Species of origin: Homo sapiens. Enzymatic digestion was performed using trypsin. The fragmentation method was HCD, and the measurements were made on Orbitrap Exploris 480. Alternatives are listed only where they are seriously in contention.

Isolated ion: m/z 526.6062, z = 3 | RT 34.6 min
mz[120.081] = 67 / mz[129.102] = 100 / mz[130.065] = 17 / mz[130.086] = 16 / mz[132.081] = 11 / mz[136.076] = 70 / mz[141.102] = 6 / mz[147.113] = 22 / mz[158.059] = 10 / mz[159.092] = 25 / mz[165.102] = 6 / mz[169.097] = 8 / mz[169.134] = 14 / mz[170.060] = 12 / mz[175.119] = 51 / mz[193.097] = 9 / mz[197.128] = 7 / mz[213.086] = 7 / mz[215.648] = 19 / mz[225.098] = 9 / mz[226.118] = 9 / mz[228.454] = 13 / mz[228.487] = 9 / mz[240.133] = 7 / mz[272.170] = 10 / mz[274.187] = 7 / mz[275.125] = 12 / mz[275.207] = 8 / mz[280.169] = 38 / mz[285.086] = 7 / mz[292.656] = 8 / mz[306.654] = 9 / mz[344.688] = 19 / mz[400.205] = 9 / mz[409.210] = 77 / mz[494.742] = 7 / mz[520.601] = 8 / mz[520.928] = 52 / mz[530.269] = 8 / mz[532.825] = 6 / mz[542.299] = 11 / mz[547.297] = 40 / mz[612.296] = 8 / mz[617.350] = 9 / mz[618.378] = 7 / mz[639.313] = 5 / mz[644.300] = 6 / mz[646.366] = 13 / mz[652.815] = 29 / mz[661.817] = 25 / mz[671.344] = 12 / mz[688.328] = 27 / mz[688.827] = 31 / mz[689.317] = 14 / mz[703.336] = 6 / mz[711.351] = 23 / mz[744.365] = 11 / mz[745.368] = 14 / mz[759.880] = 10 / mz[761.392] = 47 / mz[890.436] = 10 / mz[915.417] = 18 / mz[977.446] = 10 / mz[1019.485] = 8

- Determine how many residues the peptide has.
  Number of residues: 13.

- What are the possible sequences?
  RVSFGVDEEERVR
Probability correct: 0.99

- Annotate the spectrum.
  120.08: b(2)-NH3++, 175.12: y(1), 215.65: y(3)++, 274.19: y(2), 280.17: y(4)++, 344.69: y(5)++, 400.21: y(6)-H2O++, 409.21: y(6)++, 520.60: parent-H2O+++, 520.93: parent-NH3+++, 530.27: b(5)-NH3, 542.30: y(4)-NH3, 547.30: b(5), 644.30: b(11)-NH3++, 646.37: b(6), 652.82: b(11)++, 661.82: y(11)++, 671.34: y(5)-NH3, 711.35: y(12)++, 744.37: b(7)-NH3, 761.39: b(7), 890.44: b(8), 915.42: y(7)-NH3, 1019.49: b(9)

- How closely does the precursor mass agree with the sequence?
  Theoretical m/z 526.6059; mass error +0.6 ppm.

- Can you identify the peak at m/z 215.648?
  That peak, m/z 215.648, is y(3)++: the last 3 residues (RVR), charge 2+.

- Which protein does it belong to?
  MICOS complex subunit MIC25 (CHCHD6, Q9BRQ6), residues 11 to 23.

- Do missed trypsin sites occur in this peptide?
  2, on the C-terminal side of R1 and R11.